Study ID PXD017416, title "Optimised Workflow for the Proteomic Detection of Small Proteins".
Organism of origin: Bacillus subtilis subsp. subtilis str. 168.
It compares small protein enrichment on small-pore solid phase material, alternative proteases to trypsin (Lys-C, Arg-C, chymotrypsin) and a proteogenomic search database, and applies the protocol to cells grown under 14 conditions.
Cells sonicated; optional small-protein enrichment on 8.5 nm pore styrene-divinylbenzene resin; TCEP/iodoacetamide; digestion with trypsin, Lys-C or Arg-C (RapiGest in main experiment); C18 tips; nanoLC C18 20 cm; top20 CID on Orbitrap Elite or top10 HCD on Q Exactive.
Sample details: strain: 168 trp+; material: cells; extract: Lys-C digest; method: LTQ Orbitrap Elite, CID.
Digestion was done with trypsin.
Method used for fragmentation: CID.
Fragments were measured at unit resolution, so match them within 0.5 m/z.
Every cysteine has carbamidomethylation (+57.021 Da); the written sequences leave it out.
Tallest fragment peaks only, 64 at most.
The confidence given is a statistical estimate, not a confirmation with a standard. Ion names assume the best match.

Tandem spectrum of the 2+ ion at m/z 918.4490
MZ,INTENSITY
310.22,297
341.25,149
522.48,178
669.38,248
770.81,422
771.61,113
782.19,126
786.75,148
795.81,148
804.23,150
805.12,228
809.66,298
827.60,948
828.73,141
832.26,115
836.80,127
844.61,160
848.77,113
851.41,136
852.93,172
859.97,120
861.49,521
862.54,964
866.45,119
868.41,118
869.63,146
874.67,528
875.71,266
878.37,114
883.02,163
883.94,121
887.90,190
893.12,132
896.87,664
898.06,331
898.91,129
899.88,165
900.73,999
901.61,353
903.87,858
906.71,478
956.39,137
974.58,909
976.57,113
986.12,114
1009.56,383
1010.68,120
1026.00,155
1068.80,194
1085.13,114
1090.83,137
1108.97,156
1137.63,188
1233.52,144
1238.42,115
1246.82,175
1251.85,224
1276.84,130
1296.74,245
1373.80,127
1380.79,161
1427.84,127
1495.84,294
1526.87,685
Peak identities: 310.22 (y2); 522.48 (y4); 669.38 (y5); 770.81 (y6); 827.60 (y7); 974.58 (y8); 1137.63 (y9); 1251.85 (y10); 1380.79 (y11); 1495.84 (y12); 805.12 (y13^2); 861.49 (y14^2); 341.25 (b3); 862.54 (b7); 1009.56 (b8); 1427.84 (b12); 1526.87 (b13); 809.66 (y7-H2O); 844.61 (b7-H2O); 1296.74 (b11-H2O); 771.61 (y6 iso1); 828.73 (y7 iso1); 1010.68 (b8 iso1)
Match: [Carbamyl]-ALLDENYFGTM[Oxidation]LVYK
Estimated confidence: good
Calculated mass: 1834.8811 Da; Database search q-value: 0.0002; Protein match: Phosphate acetyltransferase (pta, P39646); Protein's organism: Bacillus subtilis